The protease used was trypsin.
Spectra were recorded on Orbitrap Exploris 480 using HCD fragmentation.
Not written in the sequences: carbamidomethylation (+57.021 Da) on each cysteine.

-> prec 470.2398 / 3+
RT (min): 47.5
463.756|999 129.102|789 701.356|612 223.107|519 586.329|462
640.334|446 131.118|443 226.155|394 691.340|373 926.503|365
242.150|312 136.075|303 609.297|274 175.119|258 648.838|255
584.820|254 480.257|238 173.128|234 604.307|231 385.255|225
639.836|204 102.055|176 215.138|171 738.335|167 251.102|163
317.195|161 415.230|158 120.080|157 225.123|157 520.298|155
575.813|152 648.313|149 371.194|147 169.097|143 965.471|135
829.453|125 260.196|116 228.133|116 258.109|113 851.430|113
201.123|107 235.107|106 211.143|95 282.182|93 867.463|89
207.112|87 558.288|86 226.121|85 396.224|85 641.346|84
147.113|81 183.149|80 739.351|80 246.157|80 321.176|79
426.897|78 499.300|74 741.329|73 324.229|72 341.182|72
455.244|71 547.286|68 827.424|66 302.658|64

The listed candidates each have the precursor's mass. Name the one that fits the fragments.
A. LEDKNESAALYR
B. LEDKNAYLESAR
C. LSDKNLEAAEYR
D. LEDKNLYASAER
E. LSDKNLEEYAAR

E, i.e. LSDKNLEEYAAR. b and y ions matched to peaks: 2 for A, 3 for B, 9 for C, 2 for D and 12 for E.

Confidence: secure, 99%
Matched peaks: [(136.075, "immonium Y"), (609.297, "y5+"), (175.119, "y1+"), (480.257, "y4+"), (173.128, "a2+"), (102.055, "immonium E"), (738.335, "y6+"), (317.195, "y3+"), (648.313, "y11++"), (965.471, "y8+"), (851.430, "y7+"), (201.123, "b2+"), (558.288, "b5+"), (246.157, "y2+"), (547.286, "y9++")]